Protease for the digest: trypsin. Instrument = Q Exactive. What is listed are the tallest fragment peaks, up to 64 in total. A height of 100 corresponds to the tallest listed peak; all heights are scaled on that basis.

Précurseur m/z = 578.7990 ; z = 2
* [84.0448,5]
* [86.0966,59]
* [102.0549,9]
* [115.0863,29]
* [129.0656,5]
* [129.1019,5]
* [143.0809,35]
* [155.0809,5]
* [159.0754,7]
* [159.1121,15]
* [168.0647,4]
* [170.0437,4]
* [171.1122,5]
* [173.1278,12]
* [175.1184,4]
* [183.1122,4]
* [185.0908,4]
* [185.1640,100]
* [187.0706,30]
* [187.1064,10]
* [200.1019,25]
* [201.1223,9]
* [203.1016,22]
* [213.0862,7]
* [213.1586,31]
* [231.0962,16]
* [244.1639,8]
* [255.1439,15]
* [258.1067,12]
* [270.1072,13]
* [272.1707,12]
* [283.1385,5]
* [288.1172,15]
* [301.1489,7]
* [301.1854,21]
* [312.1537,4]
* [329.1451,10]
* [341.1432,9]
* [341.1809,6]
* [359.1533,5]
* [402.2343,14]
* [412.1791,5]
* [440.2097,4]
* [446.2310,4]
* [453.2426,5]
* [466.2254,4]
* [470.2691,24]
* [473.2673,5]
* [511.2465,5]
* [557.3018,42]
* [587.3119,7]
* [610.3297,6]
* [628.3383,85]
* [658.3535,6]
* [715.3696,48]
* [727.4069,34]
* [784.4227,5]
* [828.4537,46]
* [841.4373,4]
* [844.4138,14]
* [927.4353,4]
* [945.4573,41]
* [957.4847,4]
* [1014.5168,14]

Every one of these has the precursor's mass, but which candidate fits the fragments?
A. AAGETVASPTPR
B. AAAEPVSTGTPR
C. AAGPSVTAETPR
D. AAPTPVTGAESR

Best fit: A
Matched b and y ions per candidate: 11 for A, 5 for B, 6 for C and 4 for D.

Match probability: 99%
Peaks accounted for: E-18 immonium = 84.04, E immonium = 102.05, a2 = 115.09, b2 = 143.08, y1 = 175.12, b3 = 200.10, y2-17 = 255.14, int. AGE = 258.11, int. GET-18 = 270.11, y2 = 272.17, int. GET = 288.12, a4 = 301.15, b4 = 329.15, int. AGET = 359.15, b5-18 = 412.18, y4-17 = 453.24, y4 = 470.27, b6-18 = 511.25, y5 = 557.30, y6-18 = 610.33, y6 = 628.34, y7 = 727.41, y8 = 828.45, y10 = 1014.52